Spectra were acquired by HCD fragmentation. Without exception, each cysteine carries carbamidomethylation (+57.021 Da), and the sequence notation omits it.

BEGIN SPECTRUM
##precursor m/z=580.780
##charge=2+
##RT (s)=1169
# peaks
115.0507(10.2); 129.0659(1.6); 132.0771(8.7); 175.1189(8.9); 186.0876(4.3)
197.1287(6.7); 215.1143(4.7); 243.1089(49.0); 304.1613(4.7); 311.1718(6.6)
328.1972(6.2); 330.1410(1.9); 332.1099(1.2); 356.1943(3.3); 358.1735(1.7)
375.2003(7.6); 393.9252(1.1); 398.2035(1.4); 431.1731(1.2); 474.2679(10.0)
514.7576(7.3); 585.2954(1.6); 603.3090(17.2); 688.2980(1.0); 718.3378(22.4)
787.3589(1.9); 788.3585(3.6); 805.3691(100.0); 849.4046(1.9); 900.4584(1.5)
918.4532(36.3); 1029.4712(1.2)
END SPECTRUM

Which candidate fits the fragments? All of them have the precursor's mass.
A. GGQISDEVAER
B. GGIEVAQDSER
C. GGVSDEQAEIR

Best fit: A
In terms of matched b and y ions, the counts are 11 for A, 3 for B and 2 for C.

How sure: high, 99%
Peak labels: y1 at 175.1189, y2 at 304.1613, y3 at 375.2003, y4 at 474.2679, y5 at 603.3090, y6 at 718.3378, y7 at 805.3691, y8 at 918.4532, b2 at 115.0507, b3 at 243.1089, b4 at 356.1943, y3-NH3 at 358.1735, y5-H2O at 585.2954, y7-H2O at 787.3589, y9-H2O++ at 514.7576, a3 at 215.1143, a4 at 328.1972, int(GQ) at 186.0876, int(SDE) at 332.1099